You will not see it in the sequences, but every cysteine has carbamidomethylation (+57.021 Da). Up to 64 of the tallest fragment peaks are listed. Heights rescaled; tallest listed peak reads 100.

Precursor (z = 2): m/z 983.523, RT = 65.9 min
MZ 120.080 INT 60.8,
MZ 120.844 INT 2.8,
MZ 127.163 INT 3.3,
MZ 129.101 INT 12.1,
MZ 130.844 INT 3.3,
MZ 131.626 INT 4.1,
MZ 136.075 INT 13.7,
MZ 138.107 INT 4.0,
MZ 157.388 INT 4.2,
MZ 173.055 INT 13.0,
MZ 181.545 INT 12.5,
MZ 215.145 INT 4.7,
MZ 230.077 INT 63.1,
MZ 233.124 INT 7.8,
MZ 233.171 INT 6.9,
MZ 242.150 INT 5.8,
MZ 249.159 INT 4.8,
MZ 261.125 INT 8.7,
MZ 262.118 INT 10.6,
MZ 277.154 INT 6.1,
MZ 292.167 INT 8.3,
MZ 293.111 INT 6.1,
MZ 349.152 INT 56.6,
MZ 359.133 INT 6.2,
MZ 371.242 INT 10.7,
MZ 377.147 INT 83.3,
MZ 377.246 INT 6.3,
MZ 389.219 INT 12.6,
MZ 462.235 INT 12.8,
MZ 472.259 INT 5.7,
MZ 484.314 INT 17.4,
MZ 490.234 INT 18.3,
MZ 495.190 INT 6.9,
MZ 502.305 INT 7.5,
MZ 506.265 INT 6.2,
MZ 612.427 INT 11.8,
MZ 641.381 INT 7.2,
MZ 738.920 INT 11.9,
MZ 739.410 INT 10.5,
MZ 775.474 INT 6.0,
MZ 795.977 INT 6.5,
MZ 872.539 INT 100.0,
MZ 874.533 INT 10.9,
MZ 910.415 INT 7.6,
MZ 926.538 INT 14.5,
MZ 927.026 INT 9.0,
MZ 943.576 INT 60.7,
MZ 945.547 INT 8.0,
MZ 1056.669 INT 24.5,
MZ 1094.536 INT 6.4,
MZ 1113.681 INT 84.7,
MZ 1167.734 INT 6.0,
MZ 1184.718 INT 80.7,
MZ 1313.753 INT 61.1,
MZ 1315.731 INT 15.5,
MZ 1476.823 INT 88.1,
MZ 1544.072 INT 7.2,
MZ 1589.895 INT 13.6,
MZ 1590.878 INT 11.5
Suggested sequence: DGGFIYEAGLAPYKLRPV (high, 99%)
Modified residues: none | Bond coverage: 13 of 17 | Taxon: Homo sapiens | Measured neutral mass: 1965.031 Da
Fragment annotation:
ion	m/z
y7	872.539
y13	1476.823
y10	1113.681
b4	377.147
y11	1184.718
b3	230.077
y12	1313.753
imm. F	120.080
y8	943.576
a4	349.152
y9	1056.669
b5	490.234
y8-NH3	926.538
imm. Y	136.075
y14	1589.895
b2	173.055
a5	462.235
int. PYK	389.219
y13++	738.920
y5	612.427
y3	371.242
int. GGF	262.118
int. PY	261.125
int. YK	292.167
int. PYKL	502.305
b11	1094.536
b4-H2O	359.133
int. IY	277.154
y6	775.474
int. AGL	242.150
int. IY-CO	249.159

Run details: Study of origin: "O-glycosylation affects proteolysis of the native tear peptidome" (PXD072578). Species sampled: Homo sapiens. Recorded for this sample: material: tear fluid; extract: endogenous peptides (10 kDa filtrate). No digest: the peptides were measured without adding a protease. For these measurements the instrument was Orbitrap Eclipse and fragmentation was done by HCD.